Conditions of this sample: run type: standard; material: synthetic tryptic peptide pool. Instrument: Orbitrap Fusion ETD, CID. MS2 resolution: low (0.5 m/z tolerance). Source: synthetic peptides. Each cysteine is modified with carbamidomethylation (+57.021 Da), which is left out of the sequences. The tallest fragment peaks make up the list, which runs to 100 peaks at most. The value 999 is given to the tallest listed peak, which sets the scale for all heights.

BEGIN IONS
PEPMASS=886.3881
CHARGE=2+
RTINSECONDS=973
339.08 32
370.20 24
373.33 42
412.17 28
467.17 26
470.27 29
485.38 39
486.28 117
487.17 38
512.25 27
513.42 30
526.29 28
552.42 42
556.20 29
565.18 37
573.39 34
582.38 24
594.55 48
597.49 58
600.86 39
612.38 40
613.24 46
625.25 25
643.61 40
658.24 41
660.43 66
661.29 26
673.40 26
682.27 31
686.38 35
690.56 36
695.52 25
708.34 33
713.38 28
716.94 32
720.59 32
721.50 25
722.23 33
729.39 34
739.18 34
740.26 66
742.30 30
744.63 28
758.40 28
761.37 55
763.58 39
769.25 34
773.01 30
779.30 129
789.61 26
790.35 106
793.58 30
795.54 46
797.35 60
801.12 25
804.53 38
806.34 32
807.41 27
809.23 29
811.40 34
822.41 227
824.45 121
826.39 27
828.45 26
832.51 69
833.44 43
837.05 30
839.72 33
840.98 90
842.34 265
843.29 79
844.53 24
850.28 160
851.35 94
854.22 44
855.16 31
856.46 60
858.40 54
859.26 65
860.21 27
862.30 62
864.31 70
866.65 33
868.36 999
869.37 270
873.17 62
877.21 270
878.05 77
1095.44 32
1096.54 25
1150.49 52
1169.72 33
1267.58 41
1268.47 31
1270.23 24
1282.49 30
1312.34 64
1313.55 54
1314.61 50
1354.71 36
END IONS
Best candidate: NTSDSGNSFTTSSPQNK
Posterior probability: 0.99
PTMs: none | Monoisotopic mass: 1770.7656 Da | Error: -2.3 ppm | Explained intensity: 14% | Bonds covered: 7 of 16 | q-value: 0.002 | Measured neutral mass: 1770.762 Da | Specificity: one end was not made by the enzyme
Interpreted peaks:
y(4) 486.28
y(5) 573.39
b(7)-18 658.24
y(6) 660.43
y(6) M+1 661.29
y(7) 761.37
y(15)^2 779.30
prec-18^2 877.21
b(11)-17 1095.44
y(12) 1267.58
y(13) 1354.71